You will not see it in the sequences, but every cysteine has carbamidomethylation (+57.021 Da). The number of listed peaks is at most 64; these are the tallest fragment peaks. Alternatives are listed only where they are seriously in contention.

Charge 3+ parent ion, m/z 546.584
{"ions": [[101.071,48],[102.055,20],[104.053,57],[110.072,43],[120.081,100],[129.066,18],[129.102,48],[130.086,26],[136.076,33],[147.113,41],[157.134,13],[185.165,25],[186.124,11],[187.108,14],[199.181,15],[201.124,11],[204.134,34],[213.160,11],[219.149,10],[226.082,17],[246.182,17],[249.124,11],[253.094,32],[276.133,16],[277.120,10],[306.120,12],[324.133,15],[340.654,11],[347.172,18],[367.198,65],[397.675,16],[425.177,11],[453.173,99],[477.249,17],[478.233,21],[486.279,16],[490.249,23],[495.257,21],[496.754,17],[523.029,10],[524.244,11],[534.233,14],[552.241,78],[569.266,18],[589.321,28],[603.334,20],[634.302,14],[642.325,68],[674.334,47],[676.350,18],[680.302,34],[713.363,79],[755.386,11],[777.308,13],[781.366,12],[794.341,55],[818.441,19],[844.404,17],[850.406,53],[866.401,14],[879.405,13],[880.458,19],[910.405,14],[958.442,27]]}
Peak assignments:
  147.11 y1+ +K
  204.13 y2+ +G
  367.20 y3+ +Y
  495.26 y4+ +Q
  642.33 y5+ +F
  713.36 y6+ +A
  844.40 y7+ +M
  958.44 y8+ +N
  253.09 b2+ +HD
  324.13 b3+ +A
  453.17 b4+ +E
  552.24 b5+ +V
  680.30 b6+ +Q
  340.65 b6++
  794.34 b7+ +N
  397.68 b7++
  129.10 y1-H2O+
  130.09 y1-NH3+
  186.12 y2-H2O+
  187.11 y2-NH3+
  477.25 y4-H2O+
  478.23 y4-NH3+
  306.12 b3-H2O+
  534.23 b5-H2O+
  425.18 a4+
  524.24 a5+
  276.13 FQ internal
  347.17 AFQ internal
  101.07 imm. Q
  102.06 imm. E
  104.05 imm. M
  110.07 imm. H
  120.08 imm. F
  136.08 imm. Y
Rank 1: HDAEVQNMAFQYGK (0.99)
Chemical formula: C71H104N20O23S
Calculated monoisotopic mass: 1636.7304 Da
Backbone bonds with an ion: 12 of 13
Residues the ladder does not order: H1-D2

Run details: In terms of species, the sample is from Homo sapiens. Recorded for this sample: method: Q Exactive, LC-MS/MS. The digest was prepared with trypsin. Peptide fragmentation: HCD.